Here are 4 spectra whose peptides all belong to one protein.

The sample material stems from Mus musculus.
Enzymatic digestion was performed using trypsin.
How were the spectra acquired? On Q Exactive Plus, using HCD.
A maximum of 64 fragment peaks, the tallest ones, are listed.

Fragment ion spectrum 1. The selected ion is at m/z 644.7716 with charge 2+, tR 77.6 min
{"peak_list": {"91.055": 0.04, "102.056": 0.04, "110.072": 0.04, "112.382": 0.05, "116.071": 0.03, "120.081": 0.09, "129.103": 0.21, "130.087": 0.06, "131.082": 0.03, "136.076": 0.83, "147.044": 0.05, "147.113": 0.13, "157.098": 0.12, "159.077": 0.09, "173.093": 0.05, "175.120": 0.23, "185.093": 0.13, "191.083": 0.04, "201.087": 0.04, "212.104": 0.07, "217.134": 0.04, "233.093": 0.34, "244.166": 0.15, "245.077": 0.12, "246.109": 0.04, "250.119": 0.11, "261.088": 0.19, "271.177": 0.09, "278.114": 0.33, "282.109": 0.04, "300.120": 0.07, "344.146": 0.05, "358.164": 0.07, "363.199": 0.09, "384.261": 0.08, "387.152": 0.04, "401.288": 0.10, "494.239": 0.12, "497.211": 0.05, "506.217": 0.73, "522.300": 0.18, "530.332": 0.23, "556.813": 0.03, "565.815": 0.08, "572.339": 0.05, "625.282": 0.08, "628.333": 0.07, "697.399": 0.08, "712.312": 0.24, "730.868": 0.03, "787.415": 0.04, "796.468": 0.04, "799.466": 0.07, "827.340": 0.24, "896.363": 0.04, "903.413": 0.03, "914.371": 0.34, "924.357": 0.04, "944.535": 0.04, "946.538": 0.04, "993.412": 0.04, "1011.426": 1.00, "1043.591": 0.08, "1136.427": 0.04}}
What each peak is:
175.120	y1
363.199	y3
494.239	y4
625.282	y5
712.312	y6
827.340	y7
914.371	y8
1011.426	y9
506.217	y9²⁺
278.114	b2
896.363	y8-H2O
993.412	y9-H2O
497.211	y9-H2O²⁺
261.088	b2-NH3
250.119	a2
157.098	PS-CO internal
185.093	PS internal
212.104	NP internal
282.109	PSD-H2O internal
300.120	PSD internal
387.152	PSDS internal
136.076	imm(Y)
Sequence: YNPSDSMMSTR
Confidence: 99%
Likely interfering peptide: SASPFNLAEKPK (2+, m/z 644.85): y1 147.113, b2 159.077, y2 244.166, b3 246.109, y5 572.339, y7 799.466, y8 946.538, y9 1043.591

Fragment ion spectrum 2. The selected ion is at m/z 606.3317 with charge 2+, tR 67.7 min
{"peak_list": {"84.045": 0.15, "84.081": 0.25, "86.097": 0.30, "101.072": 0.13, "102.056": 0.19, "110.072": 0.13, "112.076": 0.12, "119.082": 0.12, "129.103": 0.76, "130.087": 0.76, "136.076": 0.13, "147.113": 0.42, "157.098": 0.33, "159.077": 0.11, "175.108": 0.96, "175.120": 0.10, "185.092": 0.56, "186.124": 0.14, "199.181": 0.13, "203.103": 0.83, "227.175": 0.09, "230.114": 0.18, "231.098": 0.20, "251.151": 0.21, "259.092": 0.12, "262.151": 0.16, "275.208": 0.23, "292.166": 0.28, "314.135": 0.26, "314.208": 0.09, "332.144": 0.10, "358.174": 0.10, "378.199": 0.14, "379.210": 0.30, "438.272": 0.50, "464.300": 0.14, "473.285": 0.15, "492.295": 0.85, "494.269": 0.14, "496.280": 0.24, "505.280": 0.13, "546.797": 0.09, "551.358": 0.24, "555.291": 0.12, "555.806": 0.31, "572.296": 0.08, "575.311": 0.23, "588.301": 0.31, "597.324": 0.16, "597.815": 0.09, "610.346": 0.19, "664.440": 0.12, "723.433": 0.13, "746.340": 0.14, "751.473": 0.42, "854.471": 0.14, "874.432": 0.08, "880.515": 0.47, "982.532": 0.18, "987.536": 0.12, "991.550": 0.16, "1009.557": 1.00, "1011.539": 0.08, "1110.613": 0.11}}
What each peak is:
147.113	y1
275.208	y2
438.272	y3
551.358	y4
664.440	y5
751.473	y6
880.515	y7
1009.557	y8
505.280	y8²⁺
1110.613	y9
555.806	y9²⁺
203.103	b2
332.144	b3
129.103	y1-H2O
130.087	y1-NH3
991.550	y8-H2O
496.280	y8-H2O²⁺
546.797	y9-H2O²⁺
185.092	b2-H2O
314.135	b3-H2O
175.108	a2
597.324	precursor-H2O²⁺
597.815	precursor-NH3²⁺
199.181	LI-CO internal
227.175	LI internal
231.098	TE internal
259.092	EE internal
292.166	YK internal
314.208	SLI internal
84.045	imm(E-H2O)
84.081	imm(K-NH3)
86.097	imm(L/I)
102.056	imm(E)
136.076	imm(Y)
Sequence: TTEESLIYKK
Confidence: 99%

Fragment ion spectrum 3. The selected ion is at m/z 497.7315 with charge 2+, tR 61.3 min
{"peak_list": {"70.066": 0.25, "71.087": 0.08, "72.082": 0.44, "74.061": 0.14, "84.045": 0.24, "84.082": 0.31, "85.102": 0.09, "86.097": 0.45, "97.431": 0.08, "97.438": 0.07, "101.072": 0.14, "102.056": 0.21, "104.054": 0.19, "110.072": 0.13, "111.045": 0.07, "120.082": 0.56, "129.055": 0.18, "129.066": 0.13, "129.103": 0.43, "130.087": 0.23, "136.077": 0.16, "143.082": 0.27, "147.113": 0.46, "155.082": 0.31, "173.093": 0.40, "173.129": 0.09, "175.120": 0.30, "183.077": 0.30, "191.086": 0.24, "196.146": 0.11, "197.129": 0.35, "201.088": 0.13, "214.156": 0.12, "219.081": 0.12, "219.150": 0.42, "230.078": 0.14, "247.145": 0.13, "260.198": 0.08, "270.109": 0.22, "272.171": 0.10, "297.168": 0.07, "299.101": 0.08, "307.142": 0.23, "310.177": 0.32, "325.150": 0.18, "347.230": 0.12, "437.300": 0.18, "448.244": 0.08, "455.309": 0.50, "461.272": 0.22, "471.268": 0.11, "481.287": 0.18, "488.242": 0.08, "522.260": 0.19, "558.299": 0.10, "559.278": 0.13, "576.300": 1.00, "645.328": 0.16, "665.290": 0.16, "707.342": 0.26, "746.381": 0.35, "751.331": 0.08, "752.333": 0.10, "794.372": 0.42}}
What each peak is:
147.113	y1
260.198	y2
347.230	y3
461.272	y4
576.300	y5
707.342	y6
794.372	y7
201.088	b2
129.103	y1-H2O
130.087	y1-NH3
559.278	y5-NH3
183.077	b2-H2O
270.109	b3-H2O
102.056	a1
173.093	a2
84.045	imm(E-H2O)
84.082	imm(K-NH3)
86.097	imm(L/I)
104.054	imm(M)
Sequence: EASMDNSLK
Confidence: 99%

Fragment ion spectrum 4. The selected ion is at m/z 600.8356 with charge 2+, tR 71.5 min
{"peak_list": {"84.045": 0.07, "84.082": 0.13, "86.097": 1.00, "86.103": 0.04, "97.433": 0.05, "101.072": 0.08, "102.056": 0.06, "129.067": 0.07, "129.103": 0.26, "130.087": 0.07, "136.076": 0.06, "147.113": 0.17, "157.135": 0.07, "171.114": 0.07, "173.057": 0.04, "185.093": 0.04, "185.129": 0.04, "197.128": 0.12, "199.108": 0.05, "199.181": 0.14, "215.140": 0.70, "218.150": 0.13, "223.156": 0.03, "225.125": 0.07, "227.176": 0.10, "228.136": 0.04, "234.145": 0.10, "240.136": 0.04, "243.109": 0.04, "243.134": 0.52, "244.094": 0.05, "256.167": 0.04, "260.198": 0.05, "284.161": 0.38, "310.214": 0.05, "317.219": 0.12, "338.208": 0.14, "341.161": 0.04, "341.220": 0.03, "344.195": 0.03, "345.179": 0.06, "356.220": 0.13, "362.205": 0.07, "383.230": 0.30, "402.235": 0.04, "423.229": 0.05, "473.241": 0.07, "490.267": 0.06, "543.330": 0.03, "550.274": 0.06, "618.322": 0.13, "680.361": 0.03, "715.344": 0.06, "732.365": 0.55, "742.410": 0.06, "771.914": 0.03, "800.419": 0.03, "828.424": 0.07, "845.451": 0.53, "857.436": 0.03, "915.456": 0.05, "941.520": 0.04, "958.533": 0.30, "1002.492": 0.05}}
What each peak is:
147.113	y1
234.145	y2
362.205	y3
490.267	y4
618.322	y5
732.365	y6
845.451	y7
423.229	y7²⁺
958.533	y8
243.134	b2
356.220	b3
129.103	y1-H2O
130.087	y1-NH3
344.195	y3-H2O
345.179	y3-NH3
473.241	y4-NH3
715.344	y6-NH3
828.424	y7-NH3
225.125	b2-H2O
338.208	b3-H2O
102.056	a1
215.140	a2
199.181	II-CO internal
227.176	II internal
228.136	LN internal
243.109	NQ internal
341.220	ILN internal
84.045	imm(E-H2O)
84.082	imm(K-NH3)
86.097	imm(L/I)
101.072	imm(Q)
Sequence: EIILNQQQSK
Confidence: 99%

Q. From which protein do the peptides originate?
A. Synaptonemal complex protein 2 (Sycp2, Q9CUU3).

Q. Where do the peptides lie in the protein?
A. EIILNQQQSK (109-118), TTEESLIYKK (716-725), YNPSDSMMSTR (795-805), EASMDNSLK (877-885).

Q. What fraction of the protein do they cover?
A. Residues covered: 40; residues in the protein: 1500; coverage: 3%.